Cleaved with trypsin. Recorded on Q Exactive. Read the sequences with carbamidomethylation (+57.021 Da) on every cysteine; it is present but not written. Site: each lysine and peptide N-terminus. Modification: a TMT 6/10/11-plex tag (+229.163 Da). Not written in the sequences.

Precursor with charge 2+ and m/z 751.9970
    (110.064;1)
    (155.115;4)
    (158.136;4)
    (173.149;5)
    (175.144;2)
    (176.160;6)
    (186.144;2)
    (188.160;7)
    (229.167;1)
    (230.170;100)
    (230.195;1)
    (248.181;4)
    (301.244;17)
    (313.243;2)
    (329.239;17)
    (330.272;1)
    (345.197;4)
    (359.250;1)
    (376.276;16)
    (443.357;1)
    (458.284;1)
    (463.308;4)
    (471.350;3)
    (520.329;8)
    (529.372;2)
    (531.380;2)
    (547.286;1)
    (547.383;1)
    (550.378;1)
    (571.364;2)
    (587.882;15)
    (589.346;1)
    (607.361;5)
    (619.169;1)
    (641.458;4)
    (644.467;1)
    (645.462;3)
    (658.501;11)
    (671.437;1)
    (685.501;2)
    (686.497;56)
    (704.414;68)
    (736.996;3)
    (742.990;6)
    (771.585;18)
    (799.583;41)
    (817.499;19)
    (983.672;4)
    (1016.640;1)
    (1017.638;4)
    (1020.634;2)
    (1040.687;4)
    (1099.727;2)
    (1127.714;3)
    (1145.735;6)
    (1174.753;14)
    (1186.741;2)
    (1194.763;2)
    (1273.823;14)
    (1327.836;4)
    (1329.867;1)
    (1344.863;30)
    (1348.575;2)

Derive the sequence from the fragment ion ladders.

The neutral mass is 1501.979 Da for the 2+ precursor at m/z 751.9970.

y ladder (C-terminus first), start = water + proton (19.018):
y1 376.276: +357.258 = K(+229.16)
y2 463.308: +87.032 = S
y3 520.329: +57.021 = G
y4 607.361: +87.032 = S
y5 704.414: +97.053 = P
y6 817.499: +113.085 = L/I
y7 1174.753: +357.254 = K(+229.16)
Subtract the last y ion from the whole peptide (MH+): 328.23 = V with the terminal +229.16

b-ion series, N-terminus onward, starting at 1.007 (a proton):
b1 329.239: +328.232 = V with the terminal +229.16
b2 686.497: +357.258 = K(+229.16)
b3 799.583: +113.086 = L/I
b5 983.672: +184.089 = possibly P + S
b6 1040.687: +57.015 = G
b7 1127.714: +87.027 = S
From the last b ion to the whole peptide (MH+, less water): 357.26 = K(+229.16)

So the match is VKLPSGSK, and its mass works out to 1501.980 Da. The masses do not tell L from I, so that choice is not read from the ladders.

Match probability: 0.99
Peak assignments: y1 376.276, y2 463.308, y3 520.329, y4 607.361, y5 704.414, y6 817.499, y7 1174.753, y7²⁺ 587.882, b1 329.239, b2 686.497, b3 799.583, b5 983.672, b6 1040.687, b7 1127.714, y1-NH3 359.250, y4-H2O 589.346, a1 301.244, a2 658.501, a3 771.585, a7 1099.727, precursor-H2O²⁺ 742.990, internal KL-CO 443.357, internal KL 471.350, whole tag 230.170